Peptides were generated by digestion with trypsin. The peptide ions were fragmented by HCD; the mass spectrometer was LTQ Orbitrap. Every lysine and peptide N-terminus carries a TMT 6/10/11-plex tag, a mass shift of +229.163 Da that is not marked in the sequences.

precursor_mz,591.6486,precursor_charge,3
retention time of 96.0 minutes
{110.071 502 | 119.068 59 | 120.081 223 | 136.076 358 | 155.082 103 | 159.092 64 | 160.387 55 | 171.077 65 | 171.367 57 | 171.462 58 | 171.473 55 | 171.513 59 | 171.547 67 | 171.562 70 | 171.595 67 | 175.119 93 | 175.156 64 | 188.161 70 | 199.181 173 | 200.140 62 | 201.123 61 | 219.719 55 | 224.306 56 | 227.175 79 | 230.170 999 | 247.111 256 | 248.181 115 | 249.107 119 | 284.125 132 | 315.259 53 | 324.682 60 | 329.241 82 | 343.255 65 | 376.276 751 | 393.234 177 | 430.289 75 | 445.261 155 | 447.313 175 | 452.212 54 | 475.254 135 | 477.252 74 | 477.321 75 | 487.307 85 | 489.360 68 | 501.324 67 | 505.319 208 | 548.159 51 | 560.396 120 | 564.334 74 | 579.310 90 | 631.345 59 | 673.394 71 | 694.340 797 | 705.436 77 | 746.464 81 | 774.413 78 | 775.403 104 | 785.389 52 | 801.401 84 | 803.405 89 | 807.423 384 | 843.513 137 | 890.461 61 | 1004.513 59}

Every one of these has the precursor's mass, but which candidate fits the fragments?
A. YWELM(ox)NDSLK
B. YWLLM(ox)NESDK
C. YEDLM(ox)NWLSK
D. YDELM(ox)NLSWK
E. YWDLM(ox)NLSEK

YWDLM(ox)NLSEK (E). Matched ions (b and y): 4 for A, 3 for B, 2 for C, 2 for D and 7 for E.

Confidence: 99%
Assigned peaks:
230.170,whole tag
694.340,b3
376.276,y1
807.423,b4
136.076,imm Y
505.319,y2
393.234,b1
579.310,b2
487.307,y2-H2O
705.436,y4
159.092,imm W
890.461,b5-CH4SO